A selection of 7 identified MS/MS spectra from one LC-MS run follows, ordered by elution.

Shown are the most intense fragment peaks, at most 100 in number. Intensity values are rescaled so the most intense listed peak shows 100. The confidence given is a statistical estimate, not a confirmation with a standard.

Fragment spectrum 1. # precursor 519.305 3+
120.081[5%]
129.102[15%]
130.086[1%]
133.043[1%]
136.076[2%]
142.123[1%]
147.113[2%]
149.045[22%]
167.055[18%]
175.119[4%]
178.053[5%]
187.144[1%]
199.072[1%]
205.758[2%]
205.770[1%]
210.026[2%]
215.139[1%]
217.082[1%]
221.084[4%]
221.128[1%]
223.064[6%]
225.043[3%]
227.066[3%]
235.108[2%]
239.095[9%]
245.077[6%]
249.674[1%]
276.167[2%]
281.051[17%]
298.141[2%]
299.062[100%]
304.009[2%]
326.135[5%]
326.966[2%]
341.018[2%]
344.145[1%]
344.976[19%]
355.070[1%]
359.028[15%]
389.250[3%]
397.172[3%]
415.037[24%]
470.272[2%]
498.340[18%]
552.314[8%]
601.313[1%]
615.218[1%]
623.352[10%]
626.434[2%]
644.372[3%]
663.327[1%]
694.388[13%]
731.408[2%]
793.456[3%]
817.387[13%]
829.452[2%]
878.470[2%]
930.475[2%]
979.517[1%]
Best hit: RIAEMTDIKPILR
How sure: 90%
Share of listed intensity explained: 11%
Bonds covered: 6 of 12
Stretches of unproven order: R1-E4, T6-D7, P10-L12
Ions assigned: 498.34 [y4] | 817.39 [b7] | 175.12 [y1] | 626.43 [y5] | 930.48 [b8] | 470.27 [b4] | 249.67 [y4²⁺] | 601.31 [b5]
Probable second peptide in the scan: EDVAAYITR [z=2] - 245.08 [b2] | 276.17 [y2] | 344.15 [b3] | 389.25 [y3] | 552.31 [y4] | 623.35 [y5] | 694.39 [y6] | 793.46 [y7]

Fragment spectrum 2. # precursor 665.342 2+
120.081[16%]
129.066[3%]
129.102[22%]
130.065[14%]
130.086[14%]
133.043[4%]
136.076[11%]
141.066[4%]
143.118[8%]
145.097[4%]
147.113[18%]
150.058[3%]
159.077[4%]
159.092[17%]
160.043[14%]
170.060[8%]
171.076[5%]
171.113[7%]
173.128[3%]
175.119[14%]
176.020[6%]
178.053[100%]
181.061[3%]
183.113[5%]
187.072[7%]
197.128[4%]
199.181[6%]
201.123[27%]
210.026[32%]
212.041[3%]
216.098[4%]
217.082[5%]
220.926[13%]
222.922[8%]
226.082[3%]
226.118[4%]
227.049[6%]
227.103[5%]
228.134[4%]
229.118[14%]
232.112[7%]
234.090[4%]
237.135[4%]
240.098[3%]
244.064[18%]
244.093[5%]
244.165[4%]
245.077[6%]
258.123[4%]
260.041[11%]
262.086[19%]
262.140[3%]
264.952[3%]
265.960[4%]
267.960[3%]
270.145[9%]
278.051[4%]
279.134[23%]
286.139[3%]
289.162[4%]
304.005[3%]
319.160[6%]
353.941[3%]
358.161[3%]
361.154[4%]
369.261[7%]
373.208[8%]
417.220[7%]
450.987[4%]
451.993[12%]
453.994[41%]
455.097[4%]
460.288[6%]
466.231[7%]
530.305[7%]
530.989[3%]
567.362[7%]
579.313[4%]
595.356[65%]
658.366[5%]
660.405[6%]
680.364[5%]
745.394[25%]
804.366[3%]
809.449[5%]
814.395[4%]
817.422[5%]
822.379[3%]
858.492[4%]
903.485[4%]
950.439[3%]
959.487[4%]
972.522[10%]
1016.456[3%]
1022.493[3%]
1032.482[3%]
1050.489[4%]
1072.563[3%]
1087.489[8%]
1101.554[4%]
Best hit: DLENLSQIQNR
How sure: 90%
Share of listed intensity explained: 13%
Bonds covered: 8 of 10
Stretches of unproven order: D1-L2, N4-L5
Ions assigned: 201.12 [a2] | 745.39 [y6] | 229.12 [b2] | 175.12 [y1] | 972.52 [y8] | 530.31 [y4] | 417.22 [y3] | 658.37 [y5] | 289.16 [y2] | 358.16 [b3]

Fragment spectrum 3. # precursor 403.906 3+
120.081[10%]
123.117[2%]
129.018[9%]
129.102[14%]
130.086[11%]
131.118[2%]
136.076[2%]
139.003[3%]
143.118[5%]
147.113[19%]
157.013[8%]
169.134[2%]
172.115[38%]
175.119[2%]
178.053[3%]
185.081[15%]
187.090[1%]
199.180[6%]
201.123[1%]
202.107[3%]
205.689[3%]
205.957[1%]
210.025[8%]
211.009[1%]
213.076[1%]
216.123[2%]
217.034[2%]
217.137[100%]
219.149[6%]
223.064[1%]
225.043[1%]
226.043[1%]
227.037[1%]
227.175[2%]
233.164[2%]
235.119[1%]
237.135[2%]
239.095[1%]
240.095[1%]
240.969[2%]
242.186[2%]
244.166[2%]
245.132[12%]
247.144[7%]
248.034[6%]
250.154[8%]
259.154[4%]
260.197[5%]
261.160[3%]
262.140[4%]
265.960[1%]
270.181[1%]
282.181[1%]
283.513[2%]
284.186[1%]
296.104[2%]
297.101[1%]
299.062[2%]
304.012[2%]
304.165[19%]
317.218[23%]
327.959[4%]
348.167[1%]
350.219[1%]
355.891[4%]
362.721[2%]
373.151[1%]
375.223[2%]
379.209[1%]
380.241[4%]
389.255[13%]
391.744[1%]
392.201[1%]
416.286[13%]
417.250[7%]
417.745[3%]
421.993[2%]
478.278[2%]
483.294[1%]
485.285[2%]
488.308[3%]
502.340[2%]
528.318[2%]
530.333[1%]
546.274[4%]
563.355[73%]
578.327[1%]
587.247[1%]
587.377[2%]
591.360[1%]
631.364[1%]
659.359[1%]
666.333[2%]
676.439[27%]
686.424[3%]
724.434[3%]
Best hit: MLLQHVLLDK
How sure: 99%
Share of listed intensity explained: 31%
Bonds covered: 7 of 9
Stretches of unproven order: M1-L2, L3-Q4
Ions assigned: 217.14 [a2] | 147.11 [y1] | 129.10 [y1-H2O] | 245.13 [b2] | 130.09 [y1-NH3] | 262.14 [y2] | 724.43 [y6] | 488.31 [y4] | 417.75 [y7-H2O²⁺] | 587.38 [y5] | 375.22 [y3] | 362.72 [y6²⁺] | 478.28 [internal LQHV] | 483.29 [y8²⁺] | 350.22 [internal HVL] | 379.21 [internal LQH]

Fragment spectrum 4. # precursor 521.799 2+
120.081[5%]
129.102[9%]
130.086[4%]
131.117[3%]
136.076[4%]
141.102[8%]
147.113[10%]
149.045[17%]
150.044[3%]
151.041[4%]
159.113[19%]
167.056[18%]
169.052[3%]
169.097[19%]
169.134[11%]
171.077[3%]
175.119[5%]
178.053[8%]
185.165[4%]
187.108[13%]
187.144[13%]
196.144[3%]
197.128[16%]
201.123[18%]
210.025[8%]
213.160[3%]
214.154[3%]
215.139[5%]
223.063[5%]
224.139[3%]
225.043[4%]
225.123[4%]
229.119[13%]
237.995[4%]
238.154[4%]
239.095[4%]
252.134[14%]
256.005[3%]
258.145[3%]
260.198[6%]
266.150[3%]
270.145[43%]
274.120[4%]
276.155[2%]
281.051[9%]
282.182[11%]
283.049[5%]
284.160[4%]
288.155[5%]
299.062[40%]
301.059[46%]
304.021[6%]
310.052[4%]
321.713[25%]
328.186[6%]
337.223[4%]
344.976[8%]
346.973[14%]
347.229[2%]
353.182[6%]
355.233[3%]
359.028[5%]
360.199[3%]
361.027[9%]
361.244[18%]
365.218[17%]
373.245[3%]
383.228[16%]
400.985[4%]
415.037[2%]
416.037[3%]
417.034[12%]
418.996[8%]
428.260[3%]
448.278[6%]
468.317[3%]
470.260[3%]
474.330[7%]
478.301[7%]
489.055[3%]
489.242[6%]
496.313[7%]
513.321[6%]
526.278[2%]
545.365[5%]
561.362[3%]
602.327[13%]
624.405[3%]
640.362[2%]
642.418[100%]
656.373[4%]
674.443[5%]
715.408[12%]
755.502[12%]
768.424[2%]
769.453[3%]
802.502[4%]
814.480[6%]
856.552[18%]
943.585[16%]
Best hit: DIVLLEQGR
How sure: 90%
Share of listed intensity explained: 9%
Bonds covered: 6 of 8
Stretches of unproven order: D1-I2, Q7-G8
Ions assigned: 201.12 [a2] | 229.12 [b2] | 602.33 [y5] | 715.41 [y6] | 489.24 [y4] | 814.48 [y7] | 328.19 [b3] | 175.12 [y1] | 360.20 [y3]
Probable second peptide in the scan: VSTLPAITLK [z=2] - 147.11 [y1] | 187.11 [b2] | 260.20 [y2] | 288.16 [b3] | 361.24 [y3] | 474.33 [y4] | 545.37 [y5] | 642.42 [y6] | 755.50 [y7] | 856.55 [y8] | 943.59 [y9]

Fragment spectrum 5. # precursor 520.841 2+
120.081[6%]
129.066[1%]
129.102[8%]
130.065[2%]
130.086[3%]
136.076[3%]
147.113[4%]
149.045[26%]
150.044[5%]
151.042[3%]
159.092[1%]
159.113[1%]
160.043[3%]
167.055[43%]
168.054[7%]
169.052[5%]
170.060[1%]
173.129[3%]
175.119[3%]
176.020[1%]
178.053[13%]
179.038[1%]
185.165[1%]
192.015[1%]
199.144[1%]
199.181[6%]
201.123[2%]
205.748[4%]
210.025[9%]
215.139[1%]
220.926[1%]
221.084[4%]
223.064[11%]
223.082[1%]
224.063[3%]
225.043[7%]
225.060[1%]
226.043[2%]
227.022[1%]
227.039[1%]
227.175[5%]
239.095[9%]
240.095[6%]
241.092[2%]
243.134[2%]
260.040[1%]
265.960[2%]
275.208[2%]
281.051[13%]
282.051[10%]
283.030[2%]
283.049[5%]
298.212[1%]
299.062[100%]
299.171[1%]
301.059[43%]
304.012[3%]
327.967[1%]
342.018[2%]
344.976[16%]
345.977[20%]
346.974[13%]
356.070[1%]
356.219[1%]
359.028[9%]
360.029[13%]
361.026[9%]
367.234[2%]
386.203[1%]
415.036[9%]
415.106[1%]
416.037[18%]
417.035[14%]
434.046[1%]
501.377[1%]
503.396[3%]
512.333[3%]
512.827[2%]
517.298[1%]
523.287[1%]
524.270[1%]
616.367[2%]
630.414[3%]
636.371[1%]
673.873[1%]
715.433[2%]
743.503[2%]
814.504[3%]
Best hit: ILVVVLQEK
How sure: 90%
Share of listed intensity explained: 6%
Bonds covered: 5 of 8
Stretches of unproven order: L6-E8
Ions assigned: 129.10 [y1-H2O] | 199.18 [a2] | 227.18 [b2] | 147.11 [y1] | 130.09 [y1-NH3] | 814.50 [y7] | 715.43 [y6] | 616.37 [y5] | 517.30 [y4] | 386.20 [y3-H2O]

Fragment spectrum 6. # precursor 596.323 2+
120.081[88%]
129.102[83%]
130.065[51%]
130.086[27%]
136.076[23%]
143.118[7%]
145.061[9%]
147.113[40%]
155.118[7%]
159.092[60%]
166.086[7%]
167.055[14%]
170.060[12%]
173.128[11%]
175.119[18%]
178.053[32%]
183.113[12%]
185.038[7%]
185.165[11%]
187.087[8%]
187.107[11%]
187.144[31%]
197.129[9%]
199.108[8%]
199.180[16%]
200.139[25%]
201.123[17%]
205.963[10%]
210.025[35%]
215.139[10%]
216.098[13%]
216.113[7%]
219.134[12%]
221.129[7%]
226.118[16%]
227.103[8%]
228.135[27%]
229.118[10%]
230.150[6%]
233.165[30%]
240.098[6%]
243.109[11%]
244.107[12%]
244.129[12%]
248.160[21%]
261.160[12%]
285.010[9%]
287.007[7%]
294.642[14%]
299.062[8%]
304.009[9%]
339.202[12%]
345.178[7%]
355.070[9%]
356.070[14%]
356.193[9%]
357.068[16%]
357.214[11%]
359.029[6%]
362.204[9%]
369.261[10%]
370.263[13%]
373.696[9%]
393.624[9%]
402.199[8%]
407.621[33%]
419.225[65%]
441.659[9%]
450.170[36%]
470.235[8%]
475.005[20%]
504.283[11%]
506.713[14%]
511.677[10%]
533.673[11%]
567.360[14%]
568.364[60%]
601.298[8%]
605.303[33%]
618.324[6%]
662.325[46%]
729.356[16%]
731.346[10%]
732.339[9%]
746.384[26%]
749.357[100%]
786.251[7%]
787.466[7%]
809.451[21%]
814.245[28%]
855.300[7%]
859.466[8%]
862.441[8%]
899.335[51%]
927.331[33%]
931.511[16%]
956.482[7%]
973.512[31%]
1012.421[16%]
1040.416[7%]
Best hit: DKLFNQINIS
How sure: 99%
Share of listed intensity explained: 16%
Bonds covered: 7 of 9
Stretches of unproven order: D1-K2, I9-S10
Ions assigned: 120.08 [immonium F] | 973.51 [b8] | 746.38 [b6] | 201.12 [y2-H2O] | 226.12 [b2-H2O] | 729.36 [b6-NH3] | 219.13 [y2] | 244.13 [b2] | 339.20 [b3-H2O] | 504.28 [b4] | 357.21 [b3] | 373.70 [b6²⁺] | 601.30 [b5-NH3] | 227.10 [b2-NH3] | 859.47 [b7] | 956.48 [b8-NH3] | 618.32 [b5]

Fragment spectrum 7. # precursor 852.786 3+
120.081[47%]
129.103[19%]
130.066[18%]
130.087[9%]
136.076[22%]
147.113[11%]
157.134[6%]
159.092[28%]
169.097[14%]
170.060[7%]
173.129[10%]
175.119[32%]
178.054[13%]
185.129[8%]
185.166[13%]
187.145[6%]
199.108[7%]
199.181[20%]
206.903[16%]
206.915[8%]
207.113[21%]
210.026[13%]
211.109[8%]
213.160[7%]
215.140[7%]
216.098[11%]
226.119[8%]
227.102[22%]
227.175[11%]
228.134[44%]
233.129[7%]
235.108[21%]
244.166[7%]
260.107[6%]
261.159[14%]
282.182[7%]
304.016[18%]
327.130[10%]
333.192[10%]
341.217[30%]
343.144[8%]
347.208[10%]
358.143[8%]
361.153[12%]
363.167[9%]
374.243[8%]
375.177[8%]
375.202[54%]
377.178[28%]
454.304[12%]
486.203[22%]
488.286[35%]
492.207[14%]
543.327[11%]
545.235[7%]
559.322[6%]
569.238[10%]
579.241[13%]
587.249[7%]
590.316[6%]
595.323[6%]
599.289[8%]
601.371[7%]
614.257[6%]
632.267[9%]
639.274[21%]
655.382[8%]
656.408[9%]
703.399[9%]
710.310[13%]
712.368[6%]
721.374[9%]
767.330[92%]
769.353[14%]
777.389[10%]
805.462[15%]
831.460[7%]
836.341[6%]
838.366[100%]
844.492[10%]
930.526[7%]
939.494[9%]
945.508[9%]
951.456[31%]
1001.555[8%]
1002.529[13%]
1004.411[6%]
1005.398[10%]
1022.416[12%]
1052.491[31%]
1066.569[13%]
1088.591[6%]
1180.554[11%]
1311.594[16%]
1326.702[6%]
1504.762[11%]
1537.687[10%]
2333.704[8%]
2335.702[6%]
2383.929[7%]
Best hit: VQILPEC(cam)VLPSTMSAVQLESLNK
How sure: 90%
Share of listed intensity explained: 15%
Bonds covered: 14 of 22
Stretches of unproven order: V1-Q2, P5-V8, P10-M13, E19-S20
Ions assigned: 228.13 [b2] | 341.22 [b3] | 129.10 [y1-H2O] | 261.16 [y2] | 454.30 [b4] | 1504.76 [y14] | 147.11 [y1] | 130.09 [y1-NH3] | 939.49 [b8] | 703.40 [y6] | 1001.56 [y9] | 211.11 [b2-NH3] | 374.24 [y3] | 930.53 [y8] | 831.46 [y7] | 1088.59 [y10] | 590.32 [y5]

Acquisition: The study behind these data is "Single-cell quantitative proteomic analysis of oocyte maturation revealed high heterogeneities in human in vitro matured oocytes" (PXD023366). Species of origin: Homo sapiens. Experimental condition: material: oocyte (single cell); time: germinal vesicle stage; treatment: none (immature). Proteolytic enzyme: trypsin. Tandem mass spectra were obtained on Q Exactive HF by means of HCD fragmentation.